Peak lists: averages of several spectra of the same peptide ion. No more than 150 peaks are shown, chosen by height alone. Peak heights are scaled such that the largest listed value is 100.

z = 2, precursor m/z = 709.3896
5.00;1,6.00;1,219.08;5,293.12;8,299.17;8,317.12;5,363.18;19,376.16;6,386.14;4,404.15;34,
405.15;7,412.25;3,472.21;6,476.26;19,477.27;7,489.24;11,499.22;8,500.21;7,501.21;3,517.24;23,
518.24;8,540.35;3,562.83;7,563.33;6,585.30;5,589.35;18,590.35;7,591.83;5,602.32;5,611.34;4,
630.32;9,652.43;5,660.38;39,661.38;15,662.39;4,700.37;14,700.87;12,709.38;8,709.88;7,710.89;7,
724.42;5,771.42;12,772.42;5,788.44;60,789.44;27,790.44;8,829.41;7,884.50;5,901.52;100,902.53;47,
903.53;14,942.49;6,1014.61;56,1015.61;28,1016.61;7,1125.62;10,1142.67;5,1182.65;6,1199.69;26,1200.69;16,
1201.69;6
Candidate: SMGQILQALLSEK (confidence 99%)
Mods: none
Molecular formula: C61H108N16O20S
Explained intensity: 94%
Bonds covered: 9 of 12
Residues the ladder does not order: S1-M2, S11-K13
Annotated peaks:
b2 219.08
int(GQI) 299.17
int(MGQ) 317.12
y3 363.18
a4 376.16
b4-H2O 386.14
b4 404.15
b4 isotope 405.15
int(GQIL) 412.25
y4 476.26
y4 isotope 477.27
a5 489.24
b5-H2O 499.22
b5-NH3 500.21
b5-NH3 isotope 501.21
b5 517.24
b5 isotope 518.24
y10-H2O++ 562.83
y10-H2O++ isotope 563.33
y5 589.35
y5 isotope 590.35
y11-NH3++ 591.83
a6 602.32
b6 630.32
y6 660.38
y6 isotope 661.38
y6 2nd isotope 662.39
precursor-H2O++ 700.37
precursor-H2O++ isotope 700.87
precursor++ 709.38
precursor++ isotope 709.88
y7-NH3 771.42
y7-NH3 isotope 772.42
y7 788.44
y7 isotope 789.44
y7 2nd isotope 790.44
b8 829.41
y8-NH3 884.50
y8 901.52
y8 isotope 902.53
y8 2nd isotope 903.53
b9 942.49
y9 1014.61
y9 isotope 1015.61
y9 2nd isotope 1016.61
y10 1142.67
y11-NH3 1182.65
y11 1199.69
y11 isotope 1200.69
y11 2nd isotope 1201.69

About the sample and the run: In terms of species, the sample is from Zea mays. For these spectra the fragmentation method was CID.